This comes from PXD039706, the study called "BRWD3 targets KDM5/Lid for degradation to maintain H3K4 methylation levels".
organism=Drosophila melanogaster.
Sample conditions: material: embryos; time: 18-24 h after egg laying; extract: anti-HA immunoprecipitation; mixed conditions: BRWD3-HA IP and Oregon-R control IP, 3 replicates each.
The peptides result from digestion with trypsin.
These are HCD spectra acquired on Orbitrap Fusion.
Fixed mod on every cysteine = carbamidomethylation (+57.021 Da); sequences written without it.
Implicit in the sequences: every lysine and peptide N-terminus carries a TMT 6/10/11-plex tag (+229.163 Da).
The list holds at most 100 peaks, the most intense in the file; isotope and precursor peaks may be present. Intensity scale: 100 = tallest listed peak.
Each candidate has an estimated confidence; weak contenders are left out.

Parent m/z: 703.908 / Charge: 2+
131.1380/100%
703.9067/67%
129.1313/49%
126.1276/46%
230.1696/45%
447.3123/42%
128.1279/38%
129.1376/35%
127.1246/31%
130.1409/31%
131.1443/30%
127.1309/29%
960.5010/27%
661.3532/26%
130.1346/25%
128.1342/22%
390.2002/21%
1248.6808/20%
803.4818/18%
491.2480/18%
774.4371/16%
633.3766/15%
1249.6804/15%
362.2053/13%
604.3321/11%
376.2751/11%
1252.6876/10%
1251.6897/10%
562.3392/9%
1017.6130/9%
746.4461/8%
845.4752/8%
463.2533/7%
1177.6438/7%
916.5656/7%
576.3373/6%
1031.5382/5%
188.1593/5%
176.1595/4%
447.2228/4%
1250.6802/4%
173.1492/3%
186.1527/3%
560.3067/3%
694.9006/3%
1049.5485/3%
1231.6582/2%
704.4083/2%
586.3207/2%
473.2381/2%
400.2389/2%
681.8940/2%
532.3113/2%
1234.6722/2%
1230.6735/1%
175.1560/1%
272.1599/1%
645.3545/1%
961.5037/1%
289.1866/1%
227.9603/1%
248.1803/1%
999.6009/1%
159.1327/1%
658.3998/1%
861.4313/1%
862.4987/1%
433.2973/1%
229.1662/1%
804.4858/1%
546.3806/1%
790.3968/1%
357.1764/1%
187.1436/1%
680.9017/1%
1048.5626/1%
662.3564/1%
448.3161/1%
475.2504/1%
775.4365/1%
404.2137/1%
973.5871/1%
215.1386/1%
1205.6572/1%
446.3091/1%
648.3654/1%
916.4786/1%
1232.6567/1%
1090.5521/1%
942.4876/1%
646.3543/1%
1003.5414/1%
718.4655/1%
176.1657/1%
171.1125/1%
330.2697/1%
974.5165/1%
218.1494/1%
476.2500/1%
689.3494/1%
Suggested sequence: CTLGIADAK - near certain
Modified residues: only the fixed ones; Explained intensity: 87%; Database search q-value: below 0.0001; Protein match: Nucleolar protein 56 (Nop56, Q8IGT5); Residues: 92-100; Protein's organism: Drosophila melanogaster; Residues the ladder does not order: none
Annotation: reporter ion at 131.1380, prec(2+) at 703.9067, reporter ion at 129.1313, reporter ion at 126.1276, whole tag at 230.1696, y2 at 447.3123, reporter ion at 128.1279, reporter ion at 129.1376, reporter ion at 127.1246, reporter ion at 130.1409, reporter ion at 131.1443, reporter ion at 127.1309, b7 at 960.5010, b4 at 661.3532, reporter ion at 130.1346, reporter ion at 128.1342, b1 at 390.2002, y6 at 803.4818, b2 at 491.2480, b5 at 774.4371, y4 at 633.3766, a1 at 362.2053, b3 at 604.3321, y1 at 376.2751, y3 at 562.3392, y8 at 1017.6130, a5 at 746.4461, b6 at 845.4752, a2 at 463.2533, y7 at 916.5656, a3 at 576.3373, b8 at 1031.5382, prec-18(2+) at 694.9006, prec(2+) isotope at 704.4083, b3-18 at 586.3207, b2-18 at 473.2381, internal TLG at 272.1599, b7 isotope at 961.5037, y8-18 at 999.6009, y6 isotope at 804.4858, internal GIAD at 357.1764, internal TL-28 at 187.1436, b4 isotope at 662.3564, y2 isotope at 448.3161, b5 isotope at 775.4365, internal TL at 215.1386, b7-18 at 942.4876, a8 at 1003.5414, internal LG at 171.1125